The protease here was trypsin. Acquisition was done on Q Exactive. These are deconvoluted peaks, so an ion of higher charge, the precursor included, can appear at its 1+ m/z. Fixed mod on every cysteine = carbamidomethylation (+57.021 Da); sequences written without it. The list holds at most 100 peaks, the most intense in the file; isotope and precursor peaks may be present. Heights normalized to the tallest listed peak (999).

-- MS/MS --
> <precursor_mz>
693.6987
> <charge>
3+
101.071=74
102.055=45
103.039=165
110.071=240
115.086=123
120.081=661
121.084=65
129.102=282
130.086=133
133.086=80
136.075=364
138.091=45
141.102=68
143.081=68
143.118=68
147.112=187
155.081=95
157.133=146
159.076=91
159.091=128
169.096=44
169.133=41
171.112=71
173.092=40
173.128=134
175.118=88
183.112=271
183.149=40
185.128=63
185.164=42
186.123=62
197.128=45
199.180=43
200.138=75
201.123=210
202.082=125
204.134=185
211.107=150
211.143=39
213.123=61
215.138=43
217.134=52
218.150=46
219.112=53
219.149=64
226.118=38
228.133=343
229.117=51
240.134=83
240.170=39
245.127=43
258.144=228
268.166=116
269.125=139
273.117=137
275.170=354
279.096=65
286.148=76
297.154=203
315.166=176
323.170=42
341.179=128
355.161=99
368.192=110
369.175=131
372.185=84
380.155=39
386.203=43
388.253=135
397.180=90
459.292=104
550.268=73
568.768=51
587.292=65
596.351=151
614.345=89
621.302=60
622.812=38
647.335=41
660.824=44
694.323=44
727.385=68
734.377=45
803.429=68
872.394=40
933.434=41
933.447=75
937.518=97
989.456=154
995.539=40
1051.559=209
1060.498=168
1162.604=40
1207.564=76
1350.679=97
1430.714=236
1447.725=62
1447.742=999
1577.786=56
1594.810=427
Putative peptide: LNSAVFPGNQGGPLMHAIAGK
Est. probability: 0.99
Formula: C92H147N27O26S
Calculated mass: 2078.0731 Da
Precursor mass error: +0.5 ppm
Share of listed intensity explained: 65%
Bond coverage: 16 of 20
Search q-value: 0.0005
Measured neutral mass: 2078.074 Da
Peaks accounted for: [(101.071, "imm Q"), (110.071, "imm H"), (120.081, "imm F"), (121.084, "imm F isotope"), (129.102, "y1-H2O"), (130.086, "y1-NH3"), (138.091, "y3²⁺"), (143.118, "AV-CO internal"), (147.112, "y1"), (155.081, "PG internal"), (157.133, "AI-CO internal"), (159.076, "SA internal"), (171.112, "AV internal"), (183.149, "PL-CO internal"), (185.128, "AI internal"), (186.123, "y2-H2O"), (200.138, "a2"), (202.082, "NS internal"), (204.134, "y2"), (211.107, "b2-NH3"), (211.143, "PL internal"), (217.134, "FP-CO internal"), (228.133, "b2"), (245.127, "FP internal"), (258.144, "y3-NH3"), (268.166, "GPL internal"), (269.125, "PGN internal"), (273.117, "NSA internal"), (275.170, "y3"), (297.154, "b3-H2O"), (315.166, "b3"), (368.192, "b4-H2O"), (369.175, "b4-NH3"), (372.185, "NSAV internal"), (386.203, "b4"), (388.253, "y4"), (397.180, "PGNQ internal"), (459.292, "y5"), (596.351, "y6"), (647.335, "y13²⁺"), (727.385, "y7"), (937.518, "y9"), (1051.559, "y11"), (1162.604, "y12-NH3"), (1350.679, "y14"), (1430.714, "y15-NH3"), (1447.742, "y15"), (1577.786, "y16-NH3"), (1594.810, "y16")]